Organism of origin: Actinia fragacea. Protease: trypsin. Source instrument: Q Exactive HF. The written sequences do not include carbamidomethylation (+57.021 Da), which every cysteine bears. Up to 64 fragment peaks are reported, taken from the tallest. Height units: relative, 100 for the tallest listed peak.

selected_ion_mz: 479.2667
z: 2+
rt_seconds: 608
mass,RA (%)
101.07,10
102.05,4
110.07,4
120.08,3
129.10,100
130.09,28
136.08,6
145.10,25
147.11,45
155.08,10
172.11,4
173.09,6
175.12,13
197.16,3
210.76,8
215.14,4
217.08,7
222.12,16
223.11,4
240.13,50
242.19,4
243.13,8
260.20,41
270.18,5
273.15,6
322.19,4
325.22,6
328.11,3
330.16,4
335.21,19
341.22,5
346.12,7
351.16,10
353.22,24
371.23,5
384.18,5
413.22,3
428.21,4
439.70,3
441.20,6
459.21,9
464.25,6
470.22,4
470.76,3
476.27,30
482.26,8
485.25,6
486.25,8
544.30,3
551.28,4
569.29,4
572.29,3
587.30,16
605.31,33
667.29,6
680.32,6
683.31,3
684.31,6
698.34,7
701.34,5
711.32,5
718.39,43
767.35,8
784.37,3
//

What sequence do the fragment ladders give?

In neutral form, the 2+ precursor at m/z 479.2667 has a mass of 956.519 Da.

We read the y series from the C-terminus, starting from water plus a proton (19.018):
y1 147.11: +128.09 = K
y2 260.20: +113.09 = L/I
y4 476.27: +216.07 = a gap that could be D + T, or E + S
y5 605.31: +129.04 = E
y6 718.39: +113.08 = L/I
MH+ - last y ion: 239.14 = a stretch of undetermined residues

b ladder as read from the N-terminus, with a proton (1.007) as the base:
b ion 240.13: +239.12 = a stretch of undetermined residues
b ion 353.22: +113.09 = L/I
b ion 482.26: +129.04 = E
b ion 569.29: +87.03 = S
b ion 698.34: +129.05 = E
From the last b ion to the whole peptide (MH+ - H2O): 241.18 = a gap that could be K + L/I

Combined: <239.12>LESELK. These steps give only the mass of each gap. L stands for leucine or isoleucine, which have the same mass.

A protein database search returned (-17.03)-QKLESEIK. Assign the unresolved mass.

239.12 Da is (-17.03)-QK, whose residues add up to 239.127.
Peptide mass: 956.518 Da (calculated).

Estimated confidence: confident, 99%
Marked peaks: y1-H2O 129.10, b2 240.13, y1 147.11, y6 718.39, y2 260.20, y5 605.31, y4 476.27, y1-NH3 130.09, b3 353.22, b3-H2O 335.21, b2-H2O 222.12, y5-H2O 587.30, Imm-Q 101.07, LESE internal 459.21, LE internal 243.13, b4 482.26, ESE internal 346.12, b6 698.34, ES internal 217.08, b4-H2O 464.25, a3 325.22, b6-H2O 680.32, y3-H2O 371.23, b5 569.29, LES internal 330.16, b2-NH3 223.11, b5-H2O 551.28, y2-H2O 242.19, Imm-E 102.05, LE-CO internal 215.14, ESE-H2O internal 328.11